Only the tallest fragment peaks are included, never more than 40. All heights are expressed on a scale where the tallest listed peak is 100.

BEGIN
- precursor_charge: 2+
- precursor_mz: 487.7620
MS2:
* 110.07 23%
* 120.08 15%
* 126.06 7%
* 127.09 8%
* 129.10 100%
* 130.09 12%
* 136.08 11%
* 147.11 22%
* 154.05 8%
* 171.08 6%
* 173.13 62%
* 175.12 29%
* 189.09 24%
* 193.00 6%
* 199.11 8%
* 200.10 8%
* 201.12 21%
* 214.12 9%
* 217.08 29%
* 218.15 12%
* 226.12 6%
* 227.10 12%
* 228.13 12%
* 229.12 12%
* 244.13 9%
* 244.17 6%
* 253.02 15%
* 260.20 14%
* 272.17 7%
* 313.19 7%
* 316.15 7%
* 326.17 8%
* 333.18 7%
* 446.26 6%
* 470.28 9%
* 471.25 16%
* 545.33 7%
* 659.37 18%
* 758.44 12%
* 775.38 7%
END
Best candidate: SEVNVIDAK
ID confidence: very high, 99%
PTMs: none
Elemental formula: C41H71N11O16
Theoretical neutral mass: 973.5080 Da
Error: +1.5 ppm
Bonds covered: 7 of 8
Neutral mass: 973.509 Da
Residues the ladder does not order: S1-E2
Assignments: 147.11: y1; 218.15: y2; 333.18: y3; 446.26: y4; 545.33: y5; 659.37: y6; 758.44: y7; 217.08: b2; 316.15: b3; 129.10: y1-H2O; 130.09: y1-NH3; 201.12: y2-NH3; 189.09: a2; 313.19: internal-VNV

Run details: Sample origin: Brachypodium distachyon. The sample: material: leaf; health: healthy; extract: co-immunoprecipitation eluate, in-gel trypsin digest. The proteins had been digested by trypsin. Measurements were performed with Q Exactive HF as the instrument. Charge deconvolution was applied to those fragments whose charge was readable.